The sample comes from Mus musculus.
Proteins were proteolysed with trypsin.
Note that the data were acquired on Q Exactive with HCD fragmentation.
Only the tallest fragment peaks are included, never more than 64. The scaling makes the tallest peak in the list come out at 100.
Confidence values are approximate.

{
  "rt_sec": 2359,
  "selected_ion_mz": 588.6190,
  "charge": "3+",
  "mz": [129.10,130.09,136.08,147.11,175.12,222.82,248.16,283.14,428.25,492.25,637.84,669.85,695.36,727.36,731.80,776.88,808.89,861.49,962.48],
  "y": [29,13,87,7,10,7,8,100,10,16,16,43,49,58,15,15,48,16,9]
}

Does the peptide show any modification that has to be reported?
Yes, report a diglycine remnant of ubiquitin on K6 and oxidation on M11.

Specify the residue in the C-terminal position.
Lysine (K).

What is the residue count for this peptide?
Peptide length = 13 residues.

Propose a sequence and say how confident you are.
FYDYGK(gg)DRIPM(ox)TK
ID confidence: firm

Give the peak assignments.
y1-H2O = 129.10; y1-NH3 = 130.09; Imm-Y = 136.08; y1 = 147.11; y2 = 248.16; a2 = 283.14; y4-CH4SO = 428.25; y4 = 492.25; y10++ = 669.85; y11-CH4SO++ = 695.36; y11++ = 727.36; y12++ = 808.89

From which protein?
Macrophage metalloelastase (Mmp12, P34960), residues 44 to 56.

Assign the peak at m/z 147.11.
The peak at m/z 147.11 is y1: the last residue (K), charge 1+.

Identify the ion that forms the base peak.
The peak at m/z 283.14 is a2: the first 2 residues (FY), charge 1+, minus CO.